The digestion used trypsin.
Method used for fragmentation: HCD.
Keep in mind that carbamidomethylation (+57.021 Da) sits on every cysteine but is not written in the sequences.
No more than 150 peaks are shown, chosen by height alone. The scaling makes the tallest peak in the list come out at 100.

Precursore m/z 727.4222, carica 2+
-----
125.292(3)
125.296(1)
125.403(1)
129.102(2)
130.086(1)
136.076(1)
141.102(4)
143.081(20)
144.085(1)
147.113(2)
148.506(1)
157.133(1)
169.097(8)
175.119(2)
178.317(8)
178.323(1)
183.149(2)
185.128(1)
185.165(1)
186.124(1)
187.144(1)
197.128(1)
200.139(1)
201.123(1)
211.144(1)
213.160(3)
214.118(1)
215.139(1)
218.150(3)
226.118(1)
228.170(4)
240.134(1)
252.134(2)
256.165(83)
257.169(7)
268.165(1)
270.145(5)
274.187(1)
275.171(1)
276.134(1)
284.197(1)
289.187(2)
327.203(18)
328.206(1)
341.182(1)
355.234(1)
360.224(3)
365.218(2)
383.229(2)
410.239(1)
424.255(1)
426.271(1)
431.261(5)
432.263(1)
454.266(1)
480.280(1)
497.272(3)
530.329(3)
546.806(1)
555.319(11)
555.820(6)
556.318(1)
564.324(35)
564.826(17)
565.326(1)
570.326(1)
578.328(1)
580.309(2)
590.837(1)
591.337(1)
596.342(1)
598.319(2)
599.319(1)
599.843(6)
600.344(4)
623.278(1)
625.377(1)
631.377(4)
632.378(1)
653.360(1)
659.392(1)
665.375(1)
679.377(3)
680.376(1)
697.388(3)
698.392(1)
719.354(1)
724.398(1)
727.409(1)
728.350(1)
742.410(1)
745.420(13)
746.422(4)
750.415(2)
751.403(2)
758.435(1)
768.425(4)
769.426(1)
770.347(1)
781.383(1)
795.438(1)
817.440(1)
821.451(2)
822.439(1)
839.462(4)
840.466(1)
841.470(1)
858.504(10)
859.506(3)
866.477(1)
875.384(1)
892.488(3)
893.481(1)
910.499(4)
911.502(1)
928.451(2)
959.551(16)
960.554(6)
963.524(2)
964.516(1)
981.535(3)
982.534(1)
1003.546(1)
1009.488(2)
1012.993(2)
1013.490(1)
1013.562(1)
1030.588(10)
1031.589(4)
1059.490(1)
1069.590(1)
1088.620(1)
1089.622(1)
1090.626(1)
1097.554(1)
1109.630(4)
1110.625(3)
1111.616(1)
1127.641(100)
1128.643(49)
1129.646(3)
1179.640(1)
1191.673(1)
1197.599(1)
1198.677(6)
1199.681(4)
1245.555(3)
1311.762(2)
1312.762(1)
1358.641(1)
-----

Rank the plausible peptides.
(carb)-VLAPATLNTVAAAAK (0.85)

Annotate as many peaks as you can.
y1-H2O: 129.102
y1-NH3: 130.086
AP-CO internal: 141.102
b1: 143.081
b1+i: 144.085
y1: 147.113
LA-CO internal: 157.133
AP internal: 169.097
LA internal: 185.128
TL-CO internal: 187.144
TL-H2O internal: 197.128
y2-H2O: 200.139
y2-NH3: 201.123
AAA internal: 214.118
TL internal: 215.139
y2: 218.150
a2: 228.170
APA internal: 240.134
PAT-H2O internal: 252.134
b2: 256.165
b2+i: 257.169
PAT internal: 270.145
y3: 289.187
b3: 327.203
b3+i: 328.206
APAT internal: 341.182
y4: 360.224
PATL internal: 383.229
b4: 424.255
y5: 431.261
y5+i: 432.263
y10(2+): 480.280
PATLN internal: 497.272
y6: 530.329
y12-H2O(2+): 555.319
y12-H2O(2+)+i: 555.820
y12-H2O(2+)+2i: 556.318
y12(2+): 564.324
y12(2+)+i: 564.826
y12(2+)+2i: 565.326
b6-H2O: 578.328
y13-H2O(2+): 590.837
y13-H2O(2+)+i: 591.337
b6: 596.342
PATLNT internal: 598.319
PATLNT internal+i: 599.319
y13(2+): 599.843
y13(2+)+i: 600.344
y7: 631.377
y7+i: 632.378
y8: 745.420
y8+i: 746.422
y9: 858.504
y9+i: 859.506
y10: 959.551
y10+i: 960.554
y11-NH3: 1013.562
y11: 1030.588
y11+i: 1031.589
y12-H2O: 1109.630
y12-H2O+i: 1110.625
y12: 1127.641
y12+i: 1128.643
y12+2i: 1129.646
y13: 1198.677
y13+i: 1199.681
y14: 1311.762
y14+i: 1312.762